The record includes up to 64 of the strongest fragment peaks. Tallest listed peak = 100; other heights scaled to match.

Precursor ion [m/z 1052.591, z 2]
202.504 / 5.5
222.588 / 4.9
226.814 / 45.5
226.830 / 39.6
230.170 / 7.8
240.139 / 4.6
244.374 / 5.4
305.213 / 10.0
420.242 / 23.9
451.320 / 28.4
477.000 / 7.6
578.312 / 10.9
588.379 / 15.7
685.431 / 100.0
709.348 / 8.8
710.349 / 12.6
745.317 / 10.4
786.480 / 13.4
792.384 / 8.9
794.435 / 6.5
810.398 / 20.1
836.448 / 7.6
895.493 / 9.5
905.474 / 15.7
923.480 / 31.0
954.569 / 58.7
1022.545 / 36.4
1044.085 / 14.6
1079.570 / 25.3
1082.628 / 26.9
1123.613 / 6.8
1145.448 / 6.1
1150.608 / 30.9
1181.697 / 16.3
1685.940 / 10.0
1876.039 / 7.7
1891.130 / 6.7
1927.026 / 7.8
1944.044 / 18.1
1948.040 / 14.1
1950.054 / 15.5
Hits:
* [TMTpro]-DGTMTLVGAPATPHK[TMTpro] (99%)
Mods: a TMTpro tag on the N-terminus and a TMTpro tag on K15
Theoretical neutral mass: 2103.1644 Da
Backbone bonds with an ion: 12 of 14
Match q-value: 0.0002
Annotation:
- 451.320: y1
- 588.379: y2
- 685.431: y3
- 786.480: y4
- 954.569: y6
- 1082.628: y8
- 1181.697: y9
- 420.242: b1
- 578.312: b3
- 709.348: b4
- 810.398: b5
- 923.480: b6
- 1022.545: b7
- 1079.570: b8
- 1150.608: b9
- 792.384: b5-H2O
- 905.474: b6-H2O
- 895.493: a6
- 1044.085: precursor-NH3²⁺
- 305.213: cleaved tag

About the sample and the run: The peptides come from proteins digested with trypsin. Acquired on Orbitrap Fusion Lumos.